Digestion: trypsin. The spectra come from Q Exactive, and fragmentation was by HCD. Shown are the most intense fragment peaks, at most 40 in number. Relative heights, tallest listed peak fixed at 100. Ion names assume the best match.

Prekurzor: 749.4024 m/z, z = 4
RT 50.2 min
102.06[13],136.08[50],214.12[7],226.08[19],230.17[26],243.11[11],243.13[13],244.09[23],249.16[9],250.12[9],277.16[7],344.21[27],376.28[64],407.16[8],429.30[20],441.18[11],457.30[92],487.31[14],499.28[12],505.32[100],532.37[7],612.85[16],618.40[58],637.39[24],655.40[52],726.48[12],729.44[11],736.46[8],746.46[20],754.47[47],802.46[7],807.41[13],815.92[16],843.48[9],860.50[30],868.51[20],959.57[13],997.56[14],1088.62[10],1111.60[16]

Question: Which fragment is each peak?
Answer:
102.06 imm. E
136.08 imm. Y
214.12 internal VN
226.08 internal NE-H2O
230.17 cleaved tag
243.11 internal NQ
243.13 internal LE
244.09 internal NE
249.16 internal YL-CO
277.16 internal YL
344.21 b1
376.28 y1
407.16 internal ENY
429.30 a2
441.18 internal NYY
457.30 b2
487.31 y2-H2O
505.32 y2
618.40 y3
637.39 b4-H2O
655.40 b4
726.48 a5
729.44 y4-NH3
736.46 b5-H2O
746.46 y4
754.47 b5
843.48 y5-NH3
860.50 y5
868.51 b6
959.57 y6
997.56 b7
1088.62 y7
1111.60 b8

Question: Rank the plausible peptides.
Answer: [TMT6plex]-NIPTVNENLENYYLEVNQLEK[TMT6plex] [secure]

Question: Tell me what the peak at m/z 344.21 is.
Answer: The peak at m/z 344.21 comes from b1, that is, the first residue (N), charge 1+.